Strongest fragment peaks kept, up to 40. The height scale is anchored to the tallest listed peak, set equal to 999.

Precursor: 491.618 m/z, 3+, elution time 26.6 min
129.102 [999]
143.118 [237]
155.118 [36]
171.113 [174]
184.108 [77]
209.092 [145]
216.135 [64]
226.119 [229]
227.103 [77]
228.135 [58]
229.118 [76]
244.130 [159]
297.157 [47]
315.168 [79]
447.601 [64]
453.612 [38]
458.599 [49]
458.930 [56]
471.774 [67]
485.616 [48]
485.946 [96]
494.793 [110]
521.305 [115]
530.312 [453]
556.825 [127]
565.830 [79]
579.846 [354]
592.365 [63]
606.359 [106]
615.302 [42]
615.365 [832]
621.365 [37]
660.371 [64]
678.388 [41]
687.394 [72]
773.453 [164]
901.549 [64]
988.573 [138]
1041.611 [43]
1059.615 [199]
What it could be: {"DKAVASKIRKEEV": "99%"}
Chemical formula: C63H113N19O21; Calculated mass: 1471.8358 Da; Share of listed intensity explained: 66%; Protein: RE1-silencing transcription factor-like isoform X4 (LOC113493546, A0A7E5VGK3); Location: 844-856; Organism: Trichoplusia ni; Neutral mass: 1471.832 Da
Peak labels:
AV-CO internal: 143.118
AV internal: 171.113
a2: 216.135
b2-H2O: 226.119
b2-NH3: 227.103
y2-H2O: 229.118
b2: 244.130
b3-H2O: 297.157
b3: 315.168
precursor-H2O+++: 485.616
precursor-NH3+++: 485.946
y8++: 494.793
y9-H2O++: 521.305
y9++: 530.312
y10++: 579.846
y11-H2O++: 606.359
y11++: 615.365
y5: 660.371
b12++: 678.388
y6: 773.453
y7: 901.549
y8: 988.573
y9-H2O: 1041.611
y9: 1059.615

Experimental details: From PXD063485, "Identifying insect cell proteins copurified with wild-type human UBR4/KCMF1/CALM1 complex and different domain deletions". Species sampled: Trichoplusia ni. Experimental condition: strain: High Five cells; material: purified recombinant human UBR4/KCMF1/CALM1 complex with copurified insect proteins; extract: HisTrap affinity and size-exclusion purification. The protein sample was treated with Asp-N for digestion. Acquisition: HCD on Orbitrap Exploris 480.